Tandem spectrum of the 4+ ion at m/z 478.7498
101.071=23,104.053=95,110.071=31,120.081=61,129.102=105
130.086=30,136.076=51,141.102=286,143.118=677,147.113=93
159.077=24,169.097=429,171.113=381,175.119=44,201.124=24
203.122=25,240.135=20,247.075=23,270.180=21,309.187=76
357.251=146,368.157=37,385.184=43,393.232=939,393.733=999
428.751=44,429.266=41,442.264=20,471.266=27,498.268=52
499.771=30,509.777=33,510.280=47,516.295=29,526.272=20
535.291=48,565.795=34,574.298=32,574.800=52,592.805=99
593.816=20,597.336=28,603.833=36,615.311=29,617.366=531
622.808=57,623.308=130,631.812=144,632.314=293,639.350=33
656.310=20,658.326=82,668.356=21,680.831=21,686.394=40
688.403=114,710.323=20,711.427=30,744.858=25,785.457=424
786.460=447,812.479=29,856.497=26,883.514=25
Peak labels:
m/z 101.071: a1
m/z 104.053: imm M
m/z 110.071: imm H
m/z 175.119: y1
m/z 368.157: b5-NH3
m/z 385.184: b5
m/z 442.264: y8(2+)
m/z 498.268: b6
m/z 499.771: y9(2+)
m/z 535.291: y10(2+)
m/z 592.805: y11(2+)
m/z 597.336: b7
m/z 658.326: y12(2+)
m/z 711.427: y6
m/z 812.479: y7
m/z 883.514: y8
Putative IDs:
1. QAGGAIVMDADATSALHKR (90%)
PTMs: none
Precursor error: +3.6 ppm
Observed mass: 1910.970 Da
Order not shown by the fragments: Q1-A5, S14-K18

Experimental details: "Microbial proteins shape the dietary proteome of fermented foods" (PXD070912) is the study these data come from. Sample conditions: material: tempeh; extract: SDS lysate, S-Trap tryptic peptides. Digest: trypsin. How were the spectra acquired? On Orbitrap Exploris 480, using HCD.